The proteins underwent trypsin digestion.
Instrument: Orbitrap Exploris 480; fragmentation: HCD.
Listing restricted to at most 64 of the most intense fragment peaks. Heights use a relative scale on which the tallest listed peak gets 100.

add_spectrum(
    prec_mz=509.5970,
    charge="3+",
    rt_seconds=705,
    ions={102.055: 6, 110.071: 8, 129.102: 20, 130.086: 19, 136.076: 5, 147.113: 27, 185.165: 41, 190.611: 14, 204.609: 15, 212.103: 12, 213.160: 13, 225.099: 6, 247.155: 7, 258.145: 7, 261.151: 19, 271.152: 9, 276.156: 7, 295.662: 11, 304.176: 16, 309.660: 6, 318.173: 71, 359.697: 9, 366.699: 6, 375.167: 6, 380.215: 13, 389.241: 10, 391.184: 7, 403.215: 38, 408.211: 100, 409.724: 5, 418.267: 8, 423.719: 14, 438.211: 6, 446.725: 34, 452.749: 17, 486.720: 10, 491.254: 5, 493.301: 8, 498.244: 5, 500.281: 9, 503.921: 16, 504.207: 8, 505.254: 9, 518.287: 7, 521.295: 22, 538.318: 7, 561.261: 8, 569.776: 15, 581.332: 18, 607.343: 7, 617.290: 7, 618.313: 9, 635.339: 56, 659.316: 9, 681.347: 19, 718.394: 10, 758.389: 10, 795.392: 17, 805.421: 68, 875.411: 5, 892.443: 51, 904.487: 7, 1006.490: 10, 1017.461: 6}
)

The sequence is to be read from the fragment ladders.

The precursor's neutral mass is 1525.769 Da, given m/z 509.5970 and charge 3+.

Reading from the C-terminal end, the y series starts at water plus a proton (19.018):
y1 147.113: +128.095 = K
y2 276.156: +129.043 = E
y3 389.241: +113.085 = L/I
y4 518.287: +129.046 = E
y5 681.347: +163.060 = Y
y6 795.392: +114.045 = N
y7 892.443: +97.051 = P
y8 1006.490: +114.047 = N
From the last y ion to the intact peptide (MH+): 520.29 = a gap (residues unknown)

The b series is read from the N-terminus and starts from a proton (1.007):
b2 271.152: +270.145 = possibly N + R
b3 408.211: +137.059 = H
b4 521.295: +113.084 = L/I
b5 635.339: +114.044 = N

These singly charged ions give only part of the sequence: {270.145}HLNPNYELEK. L stands for leucine or isoleucine, which have the same mass.

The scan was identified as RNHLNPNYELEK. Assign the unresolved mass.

RN weighs 270.144, for the gap of 270.145.
Whole peptide: calculated 1525.764 Da, measured 1525.769.

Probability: 0.99
Peak assignments: {"imm(E)": 102.055, "imm(H)": 110.071, "y1-H2O": 129.102, "y1-NH3": 130.086, "imm(Y)": 136.076, "y1": 147.113, "b3^2": 204.609, "internal-NP": 212.103, "y2-H2O": 258.145, "b4^2": 261.151, "b2": 271.152, "y2": 276.156, "b5-NH3^2": 309.660, "b5^2": 318.173, "b6^2": 366.699, "internal-PNY": 375.167, "a3": 380.215, "y3": 389.241, "b3-NH3": 391.184, "b3": 408.211, "b7^2": 423.719, "y7-NH3^2": 438.211, "y7^2": 446.725, "a4": 493.301, "precursor-NH3^3": 503.921, "internal-PNYE": 504.207, "b8^2": 505.254, "y4": 518.287, "b4": 521.295, "b9-NH3^2": 561.261, "b9^2": 569.776, "a5": 607.343, "internal-PNYEL": 617.290, "b5-NH3": 618.313, "b5": 635.339, "y5": 681.347, "y6": 795.392, "y7-NH3": 875.411, "y7": 892.443, "y8": 1006.490}
Further peaks fit a co-eluting peptide: LVSHYTGIK (2+), giving b2 213.160, y4 418.267, y5 581.332, y6 718.394, b7 758.389, y7 805.421, y8 904.487